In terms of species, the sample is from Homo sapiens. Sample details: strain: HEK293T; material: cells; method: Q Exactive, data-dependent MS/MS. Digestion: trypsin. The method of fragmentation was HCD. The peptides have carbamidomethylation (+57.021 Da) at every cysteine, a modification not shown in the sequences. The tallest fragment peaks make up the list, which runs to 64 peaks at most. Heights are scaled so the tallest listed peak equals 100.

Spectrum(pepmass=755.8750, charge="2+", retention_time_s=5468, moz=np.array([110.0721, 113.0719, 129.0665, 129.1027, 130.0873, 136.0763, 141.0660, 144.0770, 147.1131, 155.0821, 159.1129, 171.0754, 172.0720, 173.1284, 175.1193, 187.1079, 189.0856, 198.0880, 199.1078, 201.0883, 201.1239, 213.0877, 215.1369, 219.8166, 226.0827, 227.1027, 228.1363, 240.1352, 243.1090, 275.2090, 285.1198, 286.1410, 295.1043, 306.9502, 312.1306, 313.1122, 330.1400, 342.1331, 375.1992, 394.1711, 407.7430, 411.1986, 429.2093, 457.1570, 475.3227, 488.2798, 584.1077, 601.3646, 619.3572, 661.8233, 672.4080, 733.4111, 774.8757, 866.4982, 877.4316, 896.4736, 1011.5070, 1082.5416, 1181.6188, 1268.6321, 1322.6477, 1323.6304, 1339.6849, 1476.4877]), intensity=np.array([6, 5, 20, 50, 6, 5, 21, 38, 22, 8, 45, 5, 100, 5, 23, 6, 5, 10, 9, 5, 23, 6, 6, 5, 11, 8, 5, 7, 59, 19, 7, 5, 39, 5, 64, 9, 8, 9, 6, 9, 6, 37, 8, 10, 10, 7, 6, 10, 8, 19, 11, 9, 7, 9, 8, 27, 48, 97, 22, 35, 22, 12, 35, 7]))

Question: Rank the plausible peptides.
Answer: [Carbamyl]-QASVADYEETVKK (99%)

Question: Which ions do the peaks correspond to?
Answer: {"129.10": "y1-H2O", "130.09": "y1-NH3", "136.08": "imm(Y)", "144.08": "a1", "147.11": "y1", "159.11": "SV-CO internal", "172.07": "b1", "173.13": "TV-CO internal", "187.11": "SV internal", "201.12": "TV internal", "226.08": "b2-NH3", "243.11": "b2", "275.21": "y2", "286.14": "VAD internal", "312.13": "b3-H2O", "313.11": "b3-NH3", "330.14": "b3", "411.20": "b4-H2O", "429.21": "b4", "475.32": "y4", "661.82": "y12-NH3^2", "733.41": "y6", "896.47": "y7", "1011.51": "y8", "1082.54": "y9", "1181.62": "y10", "1268.63": "y11", "1322.65": "y12-NH3", "1339.68": "y12"}

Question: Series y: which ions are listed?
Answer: y1, y2, y4, y6, y7, y8, y9, y10, y11 and y12.

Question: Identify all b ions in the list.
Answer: b1, b2, b3 and b4.